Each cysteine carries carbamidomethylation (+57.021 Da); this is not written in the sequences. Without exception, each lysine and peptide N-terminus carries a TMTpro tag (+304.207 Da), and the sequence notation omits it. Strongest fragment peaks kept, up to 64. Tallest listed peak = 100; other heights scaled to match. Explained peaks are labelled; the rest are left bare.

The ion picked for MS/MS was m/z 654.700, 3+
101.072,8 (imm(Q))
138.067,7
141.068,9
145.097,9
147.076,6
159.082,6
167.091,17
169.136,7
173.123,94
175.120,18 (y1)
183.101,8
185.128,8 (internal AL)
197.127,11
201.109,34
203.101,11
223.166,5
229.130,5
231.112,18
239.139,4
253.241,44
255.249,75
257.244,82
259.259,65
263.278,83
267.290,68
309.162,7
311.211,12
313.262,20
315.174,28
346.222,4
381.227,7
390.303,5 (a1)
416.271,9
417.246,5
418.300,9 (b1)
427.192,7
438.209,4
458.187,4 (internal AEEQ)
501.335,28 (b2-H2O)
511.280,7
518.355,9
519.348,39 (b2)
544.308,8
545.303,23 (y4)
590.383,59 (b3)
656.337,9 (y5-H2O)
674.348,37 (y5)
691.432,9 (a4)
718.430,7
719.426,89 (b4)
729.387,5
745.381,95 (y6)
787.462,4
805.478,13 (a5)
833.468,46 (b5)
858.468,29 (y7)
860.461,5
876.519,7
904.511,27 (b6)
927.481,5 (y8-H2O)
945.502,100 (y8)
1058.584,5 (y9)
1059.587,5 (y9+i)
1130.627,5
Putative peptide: LTAENALSLAEEQIR
Estimated probability: 0.99
Mods: only the fixed ones
Elemental formula: C78[13C]7H145N21[15N]2O29
Explained intensity: 45%
Cleavages seen: 12 of 14

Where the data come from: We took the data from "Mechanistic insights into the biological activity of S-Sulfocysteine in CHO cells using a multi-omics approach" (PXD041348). The sample was prepared from Cricetulus griseus. Conditions of this sample: run type: fraction series; strain: CHO-K1 GS; material: cells; extract: tryptic peptides, high pH reversed-phase fraction; fraction: fraction 2. The peptides come from proteins digested with trypsin. The peptides were measured on timsTOF Pro.